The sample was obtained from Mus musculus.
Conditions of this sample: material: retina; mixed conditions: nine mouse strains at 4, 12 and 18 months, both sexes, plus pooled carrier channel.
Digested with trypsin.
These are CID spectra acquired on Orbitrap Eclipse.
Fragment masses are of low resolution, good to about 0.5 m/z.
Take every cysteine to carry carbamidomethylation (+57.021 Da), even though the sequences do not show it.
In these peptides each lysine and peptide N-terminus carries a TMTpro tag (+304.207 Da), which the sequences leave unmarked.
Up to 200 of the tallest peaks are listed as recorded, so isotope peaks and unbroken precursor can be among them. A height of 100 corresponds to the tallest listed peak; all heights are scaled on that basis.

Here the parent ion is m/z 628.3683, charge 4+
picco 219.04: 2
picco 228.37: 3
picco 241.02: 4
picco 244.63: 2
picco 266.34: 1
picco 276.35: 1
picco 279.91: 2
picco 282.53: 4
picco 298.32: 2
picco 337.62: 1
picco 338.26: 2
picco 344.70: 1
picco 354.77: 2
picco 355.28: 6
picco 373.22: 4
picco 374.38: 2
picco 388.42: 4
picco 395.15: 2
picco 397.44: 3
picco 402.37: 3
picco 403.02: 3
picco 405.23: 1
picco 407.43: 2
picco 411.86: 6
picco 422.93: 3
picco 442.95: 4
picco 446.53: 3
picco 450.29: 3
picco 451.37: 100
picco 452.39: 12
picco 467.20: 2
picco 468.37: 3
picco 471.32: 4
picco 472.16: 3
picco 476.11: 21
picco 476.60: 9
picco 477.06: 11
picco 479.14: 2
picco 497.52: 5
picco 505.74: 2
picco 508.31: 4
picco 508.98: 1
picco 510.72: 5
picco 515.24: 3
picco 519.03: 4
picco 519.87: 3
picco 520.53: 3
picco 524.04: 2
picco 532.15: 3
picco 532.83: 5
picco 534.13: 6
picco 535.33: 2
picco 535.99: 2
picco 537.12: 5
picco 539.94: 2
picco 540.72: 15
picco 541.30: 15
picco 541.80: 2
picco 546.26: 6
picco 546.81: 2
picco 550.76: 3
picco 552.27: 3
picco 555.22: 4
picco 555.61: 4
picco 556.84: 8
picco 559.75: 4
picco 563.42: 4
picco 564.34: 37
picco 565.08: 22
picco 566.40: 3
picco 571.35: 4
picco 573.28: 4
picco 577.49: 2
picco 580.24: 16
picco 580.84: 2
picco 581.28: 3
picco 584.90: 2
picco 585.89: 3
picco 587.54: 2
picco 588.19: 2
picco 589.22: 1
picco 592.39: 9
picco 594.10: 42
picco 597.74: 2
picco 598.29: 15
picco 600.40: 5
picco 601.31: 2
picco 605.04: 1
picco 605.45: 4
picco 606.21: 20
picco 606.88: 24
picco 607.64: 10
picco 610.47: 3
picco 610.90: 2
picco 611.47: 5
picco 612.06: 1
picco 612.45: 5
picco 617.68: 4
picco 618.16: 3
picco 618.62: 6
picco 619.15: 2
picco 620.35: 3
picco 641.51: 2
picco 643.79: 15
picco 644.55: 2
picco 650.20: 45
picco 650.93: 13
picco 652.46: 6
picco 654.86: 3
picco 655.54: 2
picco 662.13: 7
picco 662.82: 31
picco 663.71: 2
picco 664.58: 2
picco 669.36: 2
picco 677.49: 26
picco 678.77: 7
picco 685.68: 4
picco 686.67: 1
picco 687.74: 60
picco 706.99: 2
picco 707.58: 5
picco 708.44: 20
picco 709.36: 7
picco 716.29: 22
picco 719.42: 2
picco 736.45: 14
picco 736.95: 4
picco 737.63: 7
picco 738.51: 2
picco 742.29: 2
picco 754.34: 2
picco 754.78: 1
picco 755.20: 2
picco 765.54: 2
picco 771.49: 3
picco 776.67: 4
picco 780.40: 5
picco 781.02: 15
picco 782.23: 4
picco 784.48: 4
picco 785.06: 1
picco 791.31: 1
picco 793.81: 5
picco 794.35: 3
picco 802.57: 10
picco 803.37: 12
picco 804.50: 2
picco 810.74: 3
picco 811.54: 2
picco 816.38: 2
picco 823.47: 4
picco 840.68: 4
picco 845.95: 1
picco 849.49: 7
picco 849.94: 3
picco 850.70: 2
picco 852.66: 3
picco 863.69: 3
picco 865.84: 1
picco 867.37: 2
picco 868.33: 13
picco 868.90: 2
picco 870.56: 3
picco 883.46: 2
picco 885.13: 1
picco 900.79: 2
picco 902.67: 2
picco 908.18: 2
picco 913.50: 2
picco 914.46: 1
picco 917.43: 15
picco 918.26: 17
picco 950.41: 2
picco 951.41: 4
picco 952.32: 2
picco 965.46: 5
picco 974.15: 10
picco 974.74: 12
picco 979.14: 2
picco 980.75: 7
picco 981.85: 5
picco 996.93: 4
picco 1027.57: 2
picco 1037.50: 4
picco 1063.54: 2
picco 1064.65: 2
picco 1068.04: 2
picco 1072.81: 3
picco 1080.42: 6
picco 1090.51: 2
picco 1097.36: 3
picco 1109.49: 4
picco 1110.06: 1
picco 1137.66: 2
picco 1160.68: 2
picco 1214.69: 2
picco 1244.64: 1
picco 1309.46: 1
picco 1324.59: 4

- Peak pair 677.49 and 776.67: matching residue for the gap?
  Subtraction gives 99.18, which matches the residue mass of valine (V) (99.07).

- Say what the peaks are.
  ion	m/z
y1 +K	451.37
y2 +L	564.34
y3 +L	677.49
y4 +V	776.67
y8^2	594.10
y9^2 +L	650.20
y10^2 +M	716.29
b3 +FGA	580.24
b4 +Q	708.44
b8^2	606.21
b9 +L	1324.59
b9^2	662.82
b13^2	868.33
b14^2 +V	917.43
b15^2 +L	974.15
b12-18^2	802.57
b4 13C	709.36

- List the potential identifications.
  FGAQNEEMLPSILVLLK [very strong]

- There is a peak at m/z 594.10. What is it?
  The peak at m/z 594.10 is assigned to y8^2, which represents the last 8 residues (PSILVLLK), charge 2+.